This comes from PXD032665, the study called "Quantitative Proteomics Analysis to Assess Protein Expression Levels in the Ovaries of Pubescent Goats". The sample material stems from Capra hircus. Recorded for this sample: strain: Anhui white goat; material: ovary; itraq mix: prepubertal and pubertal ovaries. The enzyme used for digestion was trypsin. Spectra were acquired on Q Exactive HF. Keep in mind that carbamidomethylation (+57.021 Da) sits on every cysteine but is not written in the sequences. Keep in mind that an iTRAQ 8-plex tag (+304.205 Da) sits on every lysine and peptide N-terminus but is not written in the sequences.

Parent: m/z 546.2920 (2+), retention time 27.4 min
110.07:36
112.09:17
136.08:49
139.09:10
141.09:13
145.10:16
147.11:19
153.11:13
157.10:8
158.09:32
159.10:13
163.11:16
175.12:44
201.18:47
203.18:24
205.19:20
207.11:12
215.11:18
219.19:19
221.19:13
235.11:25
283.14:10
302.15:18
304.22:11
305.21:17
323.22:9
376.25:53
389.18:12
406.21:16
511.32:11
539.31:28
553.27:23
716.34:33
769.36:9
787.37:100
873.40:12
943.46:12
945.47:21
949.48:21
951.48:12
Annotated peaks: y1+ (175.12), y4+ (406.21), y5+ (553.27), y6+ (716.34), b1+ (376.25), b2+ (539.31), y1-NH3+ (158.09), y2-NH3+ (215.11), y3-NH3+ (302.15), y4-NH3+ (389.18), a2+ (511.32), immonium R-NH3 (112.09), immonium Y (136.08)
Matches:
1) AYFSSGR, probability 0.95
Mods: only the fixed ones | Monoisotopic mass: 1090.5714 Da | Precursor error: -1.8 ppm | Share of listed intensity explained: 40% | Bonds covered: 4 of 6 | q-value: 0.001 | Stretches of unproven order: S4-G6